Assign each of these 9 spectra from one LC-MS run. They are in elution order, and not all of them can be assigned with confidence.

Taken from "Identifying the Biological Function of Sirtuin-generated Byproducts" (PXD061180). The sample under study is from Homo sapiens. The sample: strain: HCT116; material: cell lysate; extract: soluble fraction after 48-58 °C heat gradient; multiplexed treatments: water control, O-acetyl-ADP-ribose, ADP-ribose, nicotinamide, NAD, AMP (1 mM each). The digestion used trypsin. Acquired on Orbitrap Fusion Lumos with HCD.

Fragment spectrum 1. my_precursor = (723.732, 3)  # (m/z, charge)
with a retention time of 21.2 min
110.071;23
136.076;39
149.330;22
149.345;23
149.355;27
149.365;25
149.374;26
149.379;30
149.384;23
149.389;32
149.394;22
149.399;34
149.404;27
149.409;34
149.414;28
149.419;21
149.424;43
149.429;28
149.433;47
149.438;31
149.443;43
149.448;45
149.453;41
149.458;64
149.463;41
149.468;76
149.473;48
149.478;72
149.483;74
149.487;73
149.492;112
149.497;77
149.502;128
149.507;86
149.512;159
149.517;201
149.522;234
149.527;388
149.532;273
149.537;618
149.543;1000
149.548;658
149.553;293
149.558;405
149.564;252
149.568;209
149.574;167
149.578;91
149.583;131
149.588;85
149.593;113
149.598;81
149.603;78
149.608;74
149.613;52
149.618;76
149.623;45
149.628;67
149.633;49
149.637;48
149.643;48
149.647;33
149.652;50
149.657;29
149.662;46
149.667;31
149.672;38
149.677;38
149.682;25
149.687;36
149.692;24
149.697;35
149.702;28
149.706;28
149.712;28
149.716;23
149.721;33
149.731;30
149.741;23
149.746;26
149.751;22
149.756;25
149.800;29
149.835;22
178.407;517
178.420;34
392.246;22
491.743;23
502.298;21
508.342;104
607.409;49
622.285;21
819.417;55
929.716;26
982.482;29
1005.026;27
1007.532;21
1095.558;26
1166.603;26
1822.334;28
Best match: (+304.21)-SPDSQYLATGTHVGK(+304.21)
Est. probability: 50%
Peak identities: 110.071 -> Imm-H | 136.076 -> Imm-Y | 392.246 -> b1 | 502.298 -> y7²⁺ | 508.342 -> y2 | 607.409 -> y3 | 819.417 -> b5 | 982.482 -> b6 | 1095.558 -> b7 | 1166.603 -> b8

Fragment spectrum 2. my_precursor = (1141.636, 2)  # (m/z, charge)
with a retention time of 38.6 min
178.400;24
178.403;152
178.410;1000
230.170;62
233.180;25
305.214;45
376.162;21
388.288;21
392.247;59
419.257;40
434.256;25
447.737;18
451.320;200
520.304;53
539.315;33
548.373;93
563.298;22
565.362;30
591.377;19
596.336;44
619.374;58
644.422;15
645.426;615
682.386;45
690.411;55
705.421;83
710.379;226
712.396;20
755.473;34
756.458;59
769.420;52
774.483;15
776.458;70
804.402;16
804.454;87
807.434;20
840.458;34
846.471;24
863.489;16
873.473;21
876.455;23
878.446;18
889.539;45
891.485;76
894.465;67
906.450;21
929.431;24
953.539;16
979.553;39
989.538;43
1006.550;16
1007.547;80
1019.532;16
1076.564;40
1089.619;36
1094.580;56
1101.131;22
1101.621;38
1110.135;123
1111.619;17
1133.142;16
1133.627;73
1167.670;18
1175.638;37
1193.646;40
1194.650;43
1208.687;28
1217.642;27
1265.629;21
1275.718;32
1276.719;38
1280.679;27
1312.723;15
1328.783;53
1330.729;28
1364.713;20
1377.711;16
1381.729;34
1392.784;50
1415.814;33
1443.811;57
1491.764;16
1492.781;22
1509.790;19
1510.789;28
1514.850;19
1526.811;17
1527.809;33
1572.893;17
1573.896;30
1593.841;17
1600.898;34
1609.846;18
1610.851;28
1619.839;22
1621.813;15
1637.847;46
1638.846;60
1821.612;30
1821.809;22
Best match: (+304.21)-SFGNPSISVSTQQPPK(+304.21)
Est. probability: 99%
Peak identities: 305.214 -> whole tag | 392.247 -> b1 | 451.320 -> y1 | 539.315 -> b2 | 548.373 -> y2 | 596.336 -> b3 | 645.426 -> y3 | 682.386 -> a4 | 710.379 -> b4 | 755.473 -> y4-H2O | 756.458 -> y4-NH3 | 807.434 -> b5 | 876.455 -> b6-H2O | 894.465 -> b6 | 979.553 -> a7 | 989.538 -> b7-H2O | 1007.547 -> b7 | 1076.564 -> b8-H2O | 1089.619 -> y7 | 1094.580 -> b8 | 1175.638 -> b9-H2O | 1193.646 -> b9 | 1194.650 -> b9 13C | 1275.718 -> y9 | 1276.719 -> y9 13C | 1280.679 -> b10 | 1364.713 -> b11-NH3 | 1381.729 -> b11 | 1491.764 -> b12-H2O | 1509.790 -> b12 | 1510.789 -> b12 13C | 1572.893 -> y12 | 1573.896 -> y12 13C | 1609.846 -> a13 | 1610.851 -> a13 13C | 1619.839 -> b13-H2O | 1637.847 -> b13 | 1638.846 -> b13 13C

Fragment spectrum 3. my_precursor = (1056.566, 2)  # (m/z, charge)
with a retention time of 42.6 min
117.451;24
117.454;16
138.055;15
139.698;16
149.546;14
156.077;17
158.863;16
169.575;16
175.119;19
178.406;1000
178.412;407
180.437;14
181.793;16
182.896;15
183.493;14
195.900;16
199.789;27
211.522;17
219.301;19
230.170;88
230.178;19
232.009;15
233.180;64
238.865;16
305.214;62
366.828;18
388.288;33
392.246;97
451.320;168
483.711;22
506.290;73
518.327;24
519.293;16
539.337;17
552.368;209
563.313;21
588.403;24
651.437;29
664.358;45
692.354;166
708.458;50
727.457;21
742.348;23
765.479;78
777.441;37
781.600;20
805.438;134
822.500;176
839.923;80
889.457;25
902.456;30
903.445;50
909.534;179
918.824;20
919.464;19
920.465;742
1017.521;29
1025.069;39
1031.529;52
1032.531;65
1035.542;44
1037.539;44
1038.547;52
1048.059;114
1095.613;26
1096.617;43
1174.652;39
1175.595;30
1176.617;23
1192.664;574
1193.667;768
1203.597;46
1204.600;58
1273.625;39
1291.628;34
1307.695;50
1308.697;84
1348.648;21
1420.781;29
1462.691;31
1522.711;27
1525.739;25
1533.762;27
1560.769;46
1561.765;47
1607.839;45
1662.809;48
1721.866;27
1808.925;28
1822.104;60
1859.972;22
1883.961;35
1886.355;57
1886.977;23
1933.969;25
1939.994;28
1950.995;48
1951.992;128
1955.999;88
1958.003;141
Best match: (+304.21)-SNGELDPWSGGGVTK(+304.21)
Est. probability: 99%
Peak identities: 305.214 -> whole tag | 392.246 -> b1 | 451.320 -> y1 | 506.290 -> b2 | 552.368 -> y2 | 563.313 -> b3 | 651.437 -> y3 | 664.358 -> a4 | 692.354 -> b4 | 708.458 -> y4 | 765.479 -> y5 | 777.441 -> a5 | 805.438 -> b5 | 822.500 -> y6 | 902.456 -> b6-H2O | 903.445 -> b6-NH3 | 909.534 -> y7 | 920.465 -> b6 | 1017.521 -> b7 | 1048.059 -> precursor-NH3²⁺ | 1095.613 -> y8 | 1174.652 -> y9-H2O | 1175.595 -> a8 | 1192.664 -> y9 | 1193.667 -> y9 13C | 1203.597 -> b8 | 1204.600 -> b8 13C | 1307.695 -> y10 | 1420.781 -> y11 | 1560.769 -> b13 | 1561.765 -> b13 13C

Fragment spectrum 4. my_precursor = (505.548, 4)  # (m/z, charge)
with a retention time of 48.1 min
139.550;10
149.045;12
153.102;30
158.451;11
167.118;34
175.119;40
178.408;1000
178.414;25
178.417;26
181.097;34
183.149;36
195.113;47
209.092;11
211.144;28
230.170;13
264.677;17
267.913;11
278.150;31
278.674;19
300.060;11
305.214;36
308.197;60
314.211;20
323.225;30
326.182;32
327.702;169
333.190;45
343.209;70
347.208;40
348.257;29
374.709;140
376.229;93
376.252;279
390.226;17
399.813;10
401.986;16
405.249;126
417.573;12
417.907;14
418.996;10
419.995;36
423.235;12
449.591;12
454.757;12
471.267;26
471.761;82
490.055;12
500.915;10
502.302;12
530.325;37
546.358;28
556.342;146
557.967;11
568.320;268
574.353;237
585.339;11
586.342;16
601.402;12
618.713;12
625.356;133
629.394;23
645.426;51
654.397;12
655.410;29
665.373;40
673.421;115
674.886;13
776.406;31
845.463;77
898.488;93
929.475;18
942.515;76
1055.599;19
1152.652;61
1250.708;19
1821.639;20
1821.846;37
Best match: (+304.21)-APTVPPPLPPT(-18.01)PPQPAR
Est. probability: 90%
Peak identities: 153.102 -> int(PT(-18.01)-CO) | 167.118 -> int(PP-CO) | 175.119 -> y1 | 181.097 -> int(PT(-18.01)) | 183.149 -> int(PL-CO) | 195.113 -> int(PP) | 211.144 -> int(PL) | 278.150 -> int(PPT(-18.01)) | 305.214 -> whole tag | 308.197 -> int(PPL) | 326.182 -> y3-NH3 | 333.190 -> y6²⁺ | 343.209 -> y3 | 348.257 -> a1 | 374.709 -> y7²⁺ | 376.252 -> b1 | 405.249 -> int(PPPL) | 423.235 -> y8²⁺ | 471.267 -> y4 | 471.761 -> y9²⁺ | 502.302 -> int(PPPLP) | 546.358 -> a3 | 556.342 -> b3-H2O | 568.320 -> y5 | 574.353 -> b3 | 585.339 -> int(PPLPPT(-18.01)) | 625.356 -> y12²⁺ | 645.426 -> a4 | 655.410 -> b4-H2O | 665.373 -> y6 | 673.421 -> b4 | 845.463 -> y8 | 942.515 -> y9 | 1055.599 -> y10 | 1152.652 -> y11

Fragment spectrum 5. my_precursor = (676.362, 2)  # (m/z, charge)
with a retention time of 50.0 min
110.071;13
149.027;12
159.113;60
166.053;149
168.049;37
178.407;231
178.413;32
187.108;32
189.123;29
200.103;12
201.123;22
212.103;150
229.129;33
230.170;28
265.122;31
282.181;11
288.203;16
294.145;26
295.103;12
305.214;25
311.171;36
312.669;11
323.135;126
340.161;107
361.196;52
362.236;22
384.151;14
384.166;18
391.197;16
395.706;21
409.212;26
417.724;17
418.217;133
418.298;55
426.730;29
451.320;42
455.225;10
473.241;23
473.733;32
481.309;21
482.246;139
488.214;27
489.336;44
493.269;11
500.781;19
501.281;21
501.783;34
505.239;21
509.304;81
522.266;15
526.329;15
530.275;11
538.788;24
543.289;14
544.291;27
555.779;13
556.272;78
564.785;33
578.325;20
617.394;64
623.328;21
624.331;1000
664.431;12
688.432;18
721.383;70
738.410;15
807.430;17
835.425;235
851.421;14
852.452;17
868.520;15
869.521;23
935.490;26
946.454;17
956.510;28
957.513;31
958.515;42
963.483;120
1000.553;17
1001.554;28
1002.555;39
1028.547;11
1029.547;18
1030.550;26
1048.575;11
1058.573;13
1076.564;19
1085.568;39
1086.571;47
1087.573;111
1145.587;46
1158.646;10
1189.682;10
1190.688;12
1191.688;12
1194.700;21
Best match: (+304.21)-GFDPNQLSVA
Est. probability: 99%
Peak identities: 189.123 -> y2 | 305.214 -> whole tag | 340.161 -> int(PNQ) | 362.236 -> b1 | 481.309 -> a2 | 509.304 -> b2 | 624.331 -> b3 | 721.383 -> b4 | 807.430 -> a5 | 835.425 -> b5 | 935.490 -> a6 | 946.454 -> b6-NH3 | 963.483 -> b6 | 1048.575 -> a7 | 1076.564 -> b7 | 1145.587 -> b8-H2O

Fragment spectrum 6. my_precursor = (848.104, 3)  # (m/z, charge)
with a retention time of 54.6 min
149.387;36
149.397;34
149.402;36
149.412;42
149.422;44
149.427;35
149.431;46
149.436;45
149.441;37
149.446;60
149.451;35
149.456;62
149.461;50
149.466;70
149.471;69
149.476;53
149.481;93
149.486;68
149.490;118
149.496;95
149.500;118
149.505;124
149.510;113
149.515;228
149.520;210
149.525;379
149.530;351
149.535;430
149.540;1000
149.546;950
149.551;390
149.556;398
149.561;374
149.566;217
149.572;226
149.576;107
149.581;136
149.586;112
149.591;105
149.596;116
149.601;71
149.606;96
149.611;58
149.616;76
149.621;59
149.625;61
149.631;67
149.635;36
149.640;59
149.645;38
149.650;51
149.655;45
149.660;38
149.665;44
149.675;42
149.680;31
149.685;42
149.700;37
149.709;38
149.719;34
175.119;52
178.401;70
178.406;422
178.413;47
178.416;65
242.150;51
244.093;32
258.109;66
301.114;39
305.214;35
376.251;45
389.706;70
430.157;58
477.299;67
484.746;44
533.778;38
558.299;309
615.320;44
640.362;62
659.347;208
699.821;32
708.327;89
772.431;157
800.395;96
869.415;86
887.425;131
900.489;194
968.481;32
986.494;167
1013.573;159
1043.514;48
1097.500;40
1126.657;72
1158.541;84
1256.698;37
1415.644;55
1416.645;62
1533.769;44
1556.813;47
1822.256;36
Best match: (+304.21)-ATYC(+57.02)SVGDQELLQITPQGTR via the M+1 peak
Est. probability: 99%
Peak identities: 175.119 -> y1 | 305.214 -> whole tag | 376.251 -> b1 | 477.299 -> b2 | 558.299 -> y5 | 640.362 -> b3 | 659.347 -> y6 | 772.431 -> y7 | 800.395 -> b4 | 869.415 -> b5-H2O | 887.425 -> b5 | 900.489 -> y8 | 968.481 -> b6-H2O | 986.494 -> b6 | 1013.573 -> y9 | 1043.514 -> b7 | 1126.657 -> y10 | 1158.541 -> b8 | 1415.644 -> b10 | 1416.645 -> b10 13C

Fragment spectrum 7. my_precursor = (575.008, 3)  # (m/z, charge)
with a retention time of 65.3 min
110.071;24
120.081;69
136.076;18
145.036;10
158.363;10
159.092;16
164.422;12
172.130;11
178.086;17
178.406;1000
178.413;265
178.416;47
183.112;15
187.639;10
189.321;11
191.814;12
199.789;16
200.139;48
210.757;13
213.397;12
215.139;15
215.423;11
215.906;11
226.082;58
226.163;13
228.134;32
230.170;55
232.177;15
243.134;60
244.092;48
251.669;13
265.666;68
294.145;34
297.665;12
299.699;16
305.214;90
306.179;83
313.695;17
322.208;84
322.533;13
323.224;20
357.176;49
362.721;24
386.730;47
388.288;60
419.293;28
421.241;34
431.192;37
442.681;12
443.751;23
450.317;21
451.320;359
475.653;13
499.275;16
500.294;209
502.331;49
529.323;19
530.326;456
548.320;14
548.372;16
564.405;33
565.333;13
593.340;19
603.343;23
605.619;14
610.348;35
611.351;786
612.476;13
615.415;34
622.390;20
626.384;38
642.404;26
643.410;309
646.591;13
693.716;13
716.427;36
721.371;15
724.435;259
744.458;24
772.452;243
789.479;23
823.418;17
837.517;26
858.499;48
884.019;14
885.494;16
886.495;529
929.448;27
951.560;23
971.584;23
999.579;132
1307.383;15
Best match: (+304.21)-PQLENLLC(+57.02)K(+304.21)
Est. probability: 99%
Peak identities: 200.139 -> int(NL-CO) | 215.139 -> int(LE-CO) | 226.082 -> int(EN-H2O) | 226.163 -> y1²⁺ | 228.134 -> int(NL) | 243.134 -> int(LE) | 244.092 -> int(EN) | 297.665 -> y2-NH3²⁺ | 305.214 -> whole tag | 306.179 -> y2²⁺ | 357.176 -> int(LEN) | 362.721 -> y3²⁺ | 451.320 -> y1 | 502.331 -> a2 | 530.326 -> b2 | 593.340 -> y2-H2O | 611.351 -> y2 | 615.415 -> a3 | 626.384 -> b3-NH3 | 643.410 -> b3 | 724.435 -> y3 | 744.458 -> a4 | 772.452 -> b4 | 837.517 -> y4 | 858.499 -> a5 | 886.495 -> b5 | 951.560 -> y5 | 971.584 -> a6 | 999.579 -> b6

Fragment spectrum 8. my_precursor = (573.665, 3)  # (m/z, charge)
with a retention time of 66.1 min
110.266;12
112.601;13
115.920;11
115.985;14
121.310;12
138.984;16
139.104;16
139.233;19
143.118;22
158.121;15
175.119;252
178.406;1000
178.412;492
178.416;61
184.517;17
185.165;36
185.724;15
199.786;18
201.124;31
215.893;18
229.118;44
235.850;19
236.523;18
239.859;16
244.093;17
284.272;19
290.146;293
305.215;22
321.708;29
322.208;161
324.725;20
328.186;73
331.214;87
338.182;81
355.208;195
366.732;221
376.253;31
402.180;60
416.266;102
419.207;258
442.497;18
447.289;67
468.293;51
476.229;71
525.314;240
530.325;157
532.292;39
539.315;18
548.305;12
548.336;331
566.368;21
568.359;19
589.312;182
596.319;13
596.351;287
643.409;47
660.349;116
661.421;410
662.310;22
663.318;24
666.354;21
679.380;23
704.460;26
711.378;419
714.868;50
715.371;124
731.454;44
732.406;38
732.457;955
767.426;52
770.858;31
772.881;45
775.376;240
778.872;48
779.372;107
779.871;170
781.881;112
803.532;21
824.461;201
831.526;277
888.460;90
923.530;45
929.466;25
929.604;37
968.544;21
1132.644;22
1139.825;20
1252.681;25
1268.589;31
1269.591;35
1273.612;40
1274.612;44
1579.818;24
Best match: (+304.21)-AATLAVLDAGIPM(+15.99)R
Est. probability: 95%
Peak identities: 175.119 -> y1 | 244.093 -> int(DAG) | 305.215 -> whole tag | 328.186 -> int(VLD) | 355.208 -> y3-CH4SO | 376.253 -> b1 | 402.180 -> y3-NH3 | 419.207 -> y3 | 447.289 -> b2 | 468.293 -> y4-CH4SO | 525.314 -> y5-CH4SO | 530.325 -> b3-H2O | 532.292 -> y4 | 548.336 -> b3 | 589.312 -> y5 | 596.351 -> y6-CH4SO | 643.409 -> b4-H2O | 660.349 -> y6 | 661.421 -> b4 | 704.460 -> a5 | 711.378 -> y7-CH4SO | 732.457 -> b5 | 775.376 -> y7 | 803.532 -> a6 | 824.461 -> y8-CH4SO | 831.526 -> b6 | 888.460 -> y8 | 923.530 -> y9-CH4SO

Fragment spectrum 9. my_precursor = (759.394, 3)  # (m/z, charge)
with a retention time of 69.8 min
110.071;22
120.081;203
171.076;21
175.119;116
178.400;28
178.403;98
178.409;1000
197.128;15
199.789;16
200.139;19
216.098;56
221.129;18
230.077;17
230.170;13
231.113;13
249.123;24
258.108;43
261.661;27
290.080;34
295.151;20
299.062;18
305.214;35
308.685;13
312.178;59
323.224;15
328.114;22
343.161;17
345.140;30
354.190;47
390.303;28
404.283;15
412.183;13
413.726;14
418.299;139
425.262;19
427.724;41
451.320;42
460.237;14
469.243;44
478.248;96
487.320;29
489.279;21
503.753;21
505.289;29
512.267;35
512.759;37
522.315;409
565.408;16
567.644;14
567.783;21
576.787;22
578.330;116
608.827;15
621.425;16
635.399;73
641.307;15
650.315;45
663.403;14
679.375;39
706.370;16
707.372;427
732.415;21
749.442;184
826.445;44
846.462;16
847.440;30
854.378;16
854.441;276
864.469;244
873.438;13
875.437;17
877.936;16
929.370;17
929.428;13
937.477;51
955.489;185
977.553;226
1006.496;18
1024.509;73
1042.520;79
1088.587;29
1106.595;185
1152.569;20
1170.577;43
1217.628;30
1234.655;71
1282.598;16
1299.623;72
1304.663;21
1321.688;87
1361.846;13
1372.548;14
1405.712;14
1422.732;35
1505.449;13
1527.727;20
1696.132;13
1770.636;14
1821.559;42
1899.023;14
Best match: (+304.21)-IC(+57.02)EFTSQELDNLPLHR
Est. probability: 99%
Peak identities: 110.071 -> Imm-H | 120.081 -> Imm-F | 175.119 -> y1 | 216.098 -> int(SQ) | 221.129 -> int(FT-CO) | 230.077 -> int(DN) | 231.113 -> int(FT-H2O) | 249.123 -> int(FT) | 258.108 -> int(QE) | 261.661 -> y4²⁺ | 290.080 -> int(C(+57.02)E) | 295.151 -> y2-NH3 | 305.214 -> whole tag | 312.178 -> y2 | 343.161 -> int(LDN) | 345.140 -> int(SQE) | 390.303 -> a1 | 418.299 -> b1 | 425.262 -> y3 | 489.279 -> y8²⁺ | 505.289 -> y4-NH3 | 522.315 -> y4 | 578.330 -> b2 | 608.827 -> y10-H2O²⁺ | 635.399 -> y5 | 679.375 -> a3 | 707.372 -> b3 | 732.415 -> y6-NH3 | 749.442 -> y6 | 826.445 -> a4 | 846.462 -> y7-H2O | 847.440 -> y7-NH3 | 854.441 -> b4 | 864.469 -> y7 | 937.477 -> b5-H2O | 955.489 -> b5 | 977.553 -> y8 | 1024.509 -> b6-H2O | 1042.520 -> b6 | 1088.587 -> y9-H2O | 1106.595 -> y9 | 1152.569 -> b7-H2O | 1170.577 -> b7 | 1217.628 -> y10-NH3 | 1234.655 -> y10 | 1282.598 -> b8-NH3 | 1299.623 -> b8 | 1304.663 -> y11-NH3 | 1321.688 -> y11 | 1405.712 -> y12-NH3 | 1422.732 -> y12 | 1527.727 -> b10